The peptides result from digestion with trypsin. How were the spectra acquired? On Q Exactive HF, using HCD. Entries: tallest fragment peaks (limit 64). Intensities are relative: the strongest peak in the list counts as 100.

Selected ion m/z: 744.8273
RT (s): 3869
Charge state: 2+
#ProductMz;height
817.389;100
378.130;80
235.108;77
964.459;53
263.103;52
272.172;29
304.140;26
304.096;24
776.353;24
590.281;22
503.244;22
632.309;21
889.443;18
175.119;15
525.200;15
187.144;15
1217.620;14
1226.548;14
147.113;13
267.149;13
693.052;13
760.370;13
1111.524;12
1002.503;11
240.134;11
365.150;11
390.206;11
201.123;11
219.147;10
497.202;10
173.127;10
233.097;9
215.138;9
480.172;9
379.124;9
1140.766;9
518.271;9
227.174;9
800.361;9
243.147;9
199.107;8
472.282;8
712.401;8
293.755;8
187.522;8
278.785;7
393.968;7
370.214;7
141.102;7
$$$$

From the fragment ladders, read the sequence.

Precursor: m/z 744.8273; charge: 2+; neutral mass: 1487.640 Da.

We read the y series from the C-terminus, starting from water plus a proton (19.018):
y1 175.119: +156.101 = R
y3 390.206: +215.087 = perhaps N + T, or Q + S (order unknown)
y4 518.271: +128.065 = Q
y5 632.309: +114.038 = N
y6 760.370: +128.061 = Q
y7 817.389: +57.019 = G
y8 964.459: +147.070 = F
y9 1111.524: +147.065 = F
y10 1226.548: +115.024 = D
How far from the last y ion to MH+? 262.10 = perhaps D + F, or M + M (order unknown)

For the b series, read from the N-terminus and start from a proton (1.007):
b2 263.103: +262.096 = perhaps D + F, or M + M (order unknown)
b3 378.130: +115.027 = D
b4 525.200: +147.070 = F

Partial sequence: [gap 262.096]DFFGQNQ[gap 215.087]R.

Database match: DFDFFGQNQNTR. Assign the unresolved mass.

DF accounts for the 262.096 gap (calc. 262.095).
NT accounts for the 215.087 gap (calc. 215.091).
Peptide mass: 1487.643 Da (calculated).

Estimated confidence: 0.99
Labelled peaks:
mz,ion
175.119,y1
235.108,a2
263.103,b2
378.130,b3
390.206,y3
497.202,a4
518.271,y4
525.200,b4
632.309,y5
760.370,y6
800.361,y7-NH3
817.389,y7
964.459,y8
1111.524,y9
1226.548,y10